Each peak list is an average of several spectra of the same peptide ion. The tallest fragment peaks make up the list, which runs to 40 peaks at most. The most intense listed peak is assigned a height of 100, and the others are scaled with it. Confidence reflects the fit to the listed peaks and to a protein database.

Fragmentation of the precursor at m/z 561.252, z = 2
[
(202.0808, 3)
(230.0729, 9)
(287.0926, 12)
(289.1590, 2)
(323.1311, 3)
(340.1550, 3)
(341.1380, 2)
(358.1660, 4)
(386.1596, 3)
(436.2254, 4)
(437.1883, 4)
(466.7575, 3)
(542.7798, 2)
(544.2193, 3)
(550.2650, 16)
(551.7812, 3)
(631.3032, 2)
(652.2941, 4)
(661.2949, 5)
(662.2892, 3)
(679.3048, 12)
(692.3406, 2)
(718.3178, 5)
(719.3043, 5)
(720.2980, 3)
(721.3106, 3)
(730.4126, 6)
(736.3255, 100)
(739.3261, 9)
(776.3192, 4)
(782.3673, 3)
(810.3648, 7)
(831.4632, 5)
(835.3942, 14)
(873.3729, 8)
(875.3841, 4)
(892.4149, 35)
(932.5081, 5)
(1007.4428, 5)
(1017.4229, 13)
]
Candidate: NDGVGENFNR
Estimated probability: 99%
Lower-ranked matches: -
Modifications: none | Chemical formula: C45H68N16O18 | Monoisotopic mass: 1120.4897 Da | Matched intensity: 73% | Backbone bonds with an ion: 8 of 9
Assigned peaks: a2 at 202.08, b2 at 230.07, b3 at 287.09, y2 at 289.16, y5(2+) at 340.16, a4 at 358.17, b4 at 386.16, y3 at 436.23, y4 at 550.27, y5-18 at 661.29, y5-17 at 662.29, y5 at 679.30, y6-18 at 718.32, y6-17 at 719.30, y6-17+i at 720.30, y6 at 736.33, y7 at 835.39, y8-17 at 875.38, y8 at 892.41, y9 at 1007.44

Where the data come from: The sample was prepared from Zea mays. These are CID spectra.